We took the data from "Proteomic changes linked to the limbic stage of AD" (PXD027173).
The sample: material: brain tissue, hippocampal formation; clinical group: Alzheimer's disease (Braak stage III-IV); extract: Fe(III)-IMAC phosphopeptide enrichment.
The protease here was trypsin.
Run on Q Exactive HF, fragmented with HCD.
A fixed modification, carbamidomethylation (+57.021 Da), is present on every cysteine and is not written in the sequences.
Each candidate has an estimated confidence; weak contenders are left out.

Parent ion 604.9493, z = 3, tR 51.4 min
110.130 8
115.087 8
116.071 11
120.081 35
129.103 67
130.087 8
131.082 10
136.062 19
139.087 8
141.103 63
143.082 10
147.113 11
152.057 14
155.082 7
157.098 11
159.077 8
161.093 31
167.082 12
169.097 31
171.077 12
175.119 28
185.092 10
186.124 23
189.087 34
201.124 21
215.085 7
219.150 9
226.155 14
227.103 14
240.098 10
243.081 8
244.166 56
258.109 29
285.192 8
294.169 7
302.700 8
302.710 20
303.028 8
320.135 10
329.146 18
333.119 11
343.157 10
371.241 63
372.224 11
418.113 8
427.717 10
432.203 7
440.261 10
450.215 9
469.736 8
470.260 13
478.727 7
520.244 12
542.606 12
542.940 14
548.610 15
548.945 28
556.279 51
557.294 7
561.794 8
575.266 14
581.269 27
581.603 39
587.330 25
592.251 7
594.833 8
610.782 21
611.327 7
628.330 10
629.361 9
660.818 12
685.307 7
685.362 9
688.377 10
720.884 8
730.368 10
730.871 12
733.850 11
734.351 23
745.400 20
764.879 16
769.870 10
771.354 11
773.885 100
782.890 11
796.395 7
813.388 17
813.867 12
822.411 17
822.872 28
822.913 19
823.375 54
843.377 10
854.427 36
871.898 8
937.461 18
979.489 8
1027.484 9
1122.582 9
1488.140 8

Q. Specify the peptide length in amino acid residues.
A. Peptide length = 17 residues.

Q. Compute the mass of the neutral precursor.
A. A neutral mass of 1811.826 Da follows from (m/z − 1.00728) × 3.

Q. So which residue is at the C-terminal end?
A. R, arginine.

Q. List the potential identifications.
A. APSERPGTSSGTFS(+79.97)PVR
Conf.: near certain
Could also be: none close

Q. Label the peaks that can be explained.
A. 120.08 -> F immonium; 141.10 -> a2; 169.10 -> b2; 175.12 -> y1; 186.12 -> y3 2+; 294.17 -> y5-H3PO4 2+; 343.16 -> y5 2+; 371.24 -> y3; 440.26 -> y4-H3PO4; 581.27 -> y16 3+; 581.60 -> y16 3+ 13C; 587.33 -> y5-H3PO4; 685.31 -> y5; 688.38 -> y6-H3PO4; 730.37 -> y14-H3PO4 2+; 730.87 -> y14-H3PO4 2+ 13C; 745.40 -> y7-H3PO4; 773.89 -> y15-H3PO4 2+; 796.40 -> b8; 813.87 -> y15-H2O 2+; 822.41 -> y16-H3PO4 2+; 822.87 -> y15 2+; 822.91 -> y16-H3PO4 2+ 13C; 823.38 -> y15 2+ 13C; 843.38 -> y7; 1027.48 -> b11
Probable co-eluting peptide: TSSAFVGKT(+79.97)PEASPEPK (3+, m/z 604.95): 147.11 -> y1; 189.09 -> b2; 244.17 -> y2; 470.26 -> y4; 557.29 -> y5; 628.33 -> y6; 854.43 -> y8